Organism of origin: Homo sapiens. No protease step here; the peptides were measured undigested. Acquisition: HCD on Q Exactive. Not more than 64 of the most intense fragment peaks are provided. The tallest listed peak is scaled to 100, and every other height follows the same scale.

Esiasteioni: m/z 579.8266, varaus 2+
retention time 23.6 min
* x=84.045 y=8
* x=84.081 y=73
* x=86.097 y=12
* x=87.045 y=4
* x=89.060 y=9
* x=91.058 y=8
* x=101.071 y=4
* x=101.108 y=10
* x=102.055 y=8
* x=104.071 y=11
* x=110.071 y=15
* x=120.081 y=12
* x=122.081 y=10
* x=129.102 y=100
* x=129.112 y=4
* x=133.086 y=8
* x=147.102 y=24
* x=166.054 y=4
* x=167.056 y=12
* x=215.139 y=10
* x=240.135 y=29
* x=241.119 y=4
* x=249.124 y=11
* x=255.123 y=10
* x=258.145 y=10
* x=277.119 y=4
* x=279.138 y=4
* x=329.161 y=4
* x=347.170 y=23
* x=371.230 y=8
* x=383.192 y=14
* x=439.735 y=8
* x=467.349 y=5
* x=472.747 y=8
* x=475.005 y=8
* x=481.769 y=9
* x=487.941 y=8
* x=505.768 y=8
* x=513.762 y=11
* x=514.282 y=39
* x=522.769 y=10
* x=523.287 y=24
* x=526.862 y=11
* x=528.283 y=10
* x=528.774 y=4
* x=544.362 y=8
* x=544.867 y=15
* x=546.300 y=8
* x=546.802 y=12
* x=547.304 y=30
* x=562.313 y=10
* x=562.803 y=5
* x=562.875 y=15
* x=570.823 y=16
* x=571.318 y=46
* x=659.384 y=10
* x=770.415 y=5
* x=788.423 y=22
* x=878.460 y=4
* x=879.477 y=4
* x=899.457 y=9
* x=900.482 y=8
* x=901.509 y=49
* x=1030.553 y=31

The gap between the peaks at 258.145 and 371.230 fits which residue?
The gap comes to 113.085. The residue that fits is leucine or isoleucine (L/I), residue mass 113.084.

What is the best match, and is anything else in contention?
1. KEIEDRQKL (confidence 99%)

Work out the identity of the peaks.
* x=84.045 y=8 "imm E-H2O"
* x=84.081 y=73 "imm K-NH3"
* x=86.097 y=12 "imm L/I"
* x=87.045 y=4 "unknown"
* x=89.060 y=9 "unknown"
* x=91.058 y=8 "unknown"
* x=101.071 y=4 "imm Q"
* x=101.108 y=10 "a1"
* x=102.055 y=8 "imm E"
* x=104.071 y=11 "unknown"
* x=110.071 y=15 "unknown"
* x=120.081 y=12 "unknown"
* x=122.081 y=10 "unknown"
* x=129.102 y=100 "unknown"
* x=129.112 y=4 "imm R"
* x=133.086 y=8 "unknown"
* x=147.102 y=24 "unknown"
* x=166.054 y=4 "unknown"
* x=167.056 y=12 "unknown"
* x=215.139 y=10 "unknown"
* x=240.135 y=29 "b2-H2O"
* x=241.119 y=4 "b2-NH3"
* x=249.124 y=11 "unknown"
* x=255.123 y=10 "unknown"
* x=258.145 y=10 "b2"
* x=277.119 y=4 "unknown"
* x=279.138 y=4 "unknown"
* x=329.161 y=4 "unknown"
* x=347.170 y=23 "unknown"
* x=371.230 y=8 "b3"
* x=383.192 y=14 "unknown"
* x=439.735 y=8 "unknown"
* x=467.349 y=5 "unknown"
* x=472.747 y=8 "unknown"
* x=475.005 y=8 "unknown"
* x=481.769 y=9 "unknown"
* x=487.941 y=8 "unknown"
* x=505.768 y=8 "b8-NH3++"
* x=513.762 y=11 "unknown"
* x=514.282 y=39 "b8++"
* x=522.769 y=10 "unknown"
* x=523.287 y=24 "unknown"
* x=526.862 y=11 "unknown"
* x=528.283 y=10 "unknown"
* x=528.774 y=4 "unknown"
* x=544.362 y=8 "y4"
* x=544.867 y=15 "unknown"
* x=546.300 y=8 "unknown"
* x=546.802 y=12 "unknown"
* x=547.304 y=30 "unknown"
* x=562.313 y=10 "unknown"
* x=562.803 y=5 "unknown"
* x=562.875 y=15 "unknown"
* x=570.823 y=16 "precursor-H2O++"
* x=571.318 y=46 "precursor-NH3++"
* x=659.384 y=10 "y5"
* x=770.415 y=5 "y6-H2O"
* x=788.423 y=22 "y6"
* x=878.460 y=4 "unknown"
* x=879.477 y=4 "unknown"
* x=899.457 y=9 "b7"
* x=900.482 y=8 "unknown"
* x=901.509 y=49 "y7"
* x=1030.553 y=31 "y8"

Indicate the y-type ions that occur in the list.
y4, y5, y6, y7 and y8.

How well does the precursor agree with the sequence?
The calculated m/z comes out at 579.8275, for an error of -1.5 ppm.

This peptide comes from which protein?
Something about silencing protein 10 (UTP3, Q9NQZ2), residues 380 to 388.